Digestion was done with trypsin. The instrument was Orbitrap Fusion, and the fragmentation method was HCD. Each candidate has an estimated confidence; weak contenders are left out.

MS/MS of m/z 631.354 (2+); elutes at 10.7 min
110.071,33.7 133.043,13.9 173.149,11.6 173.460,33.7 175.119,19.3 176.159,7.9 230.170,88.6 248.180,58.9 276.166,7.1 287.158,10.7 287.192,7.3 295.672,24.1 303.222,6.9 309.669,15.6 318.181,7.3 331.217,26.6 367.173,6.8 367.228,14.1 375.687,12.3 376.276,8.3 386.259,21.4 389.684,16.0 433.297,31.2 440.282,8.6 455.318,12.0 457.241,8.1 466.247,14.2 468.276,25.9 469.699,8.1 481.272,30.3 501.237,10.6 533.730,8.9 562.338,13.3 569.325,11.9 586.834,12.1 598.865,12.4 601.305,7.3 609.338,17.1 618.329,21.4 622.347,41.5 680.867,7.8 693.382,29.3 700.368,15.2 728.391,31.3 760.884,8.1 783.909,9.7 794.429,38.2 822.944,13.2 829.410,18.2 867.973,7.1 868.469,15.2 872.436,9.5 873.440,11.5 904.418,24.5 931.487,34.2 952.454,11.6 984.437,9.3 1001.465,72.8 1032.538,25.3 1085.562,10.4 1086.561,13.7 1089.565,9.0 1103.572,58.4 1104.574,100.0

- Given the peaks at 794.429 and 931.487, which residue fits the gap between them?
  Gap 137.058: histidine (H), residue mass 137.059.

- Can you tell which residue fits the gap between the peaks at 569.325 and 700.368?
  The spacing comes out at 131.043. That corresponds to methionine (M), residue mass 131.040.

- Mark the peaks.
  - 230.17: tag ion
- 622.35: parent-H2O++
- 794.43: y5
- 931.49: y6
- 110.07: immonium H
- 433.30: y2
- 693.38: y4
- 331.22: b1
- 468.28: b2
- 829.41: b5
- 700.37: b4
- 466.25: y6++
- 562.34: y3
- 569.33: b3
- 440.28: a2
- 376.28: y1
- 457.24: y6-H2O++
- 303.22: a1

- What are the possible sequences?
  (tmt)-THTMEGK(tmt)
Posterior probability: 0.99
Close rivals: n/a

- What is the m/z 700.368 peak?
  It is b4 at m/z 700.368: the first 4 residues (THTM), charge 1+.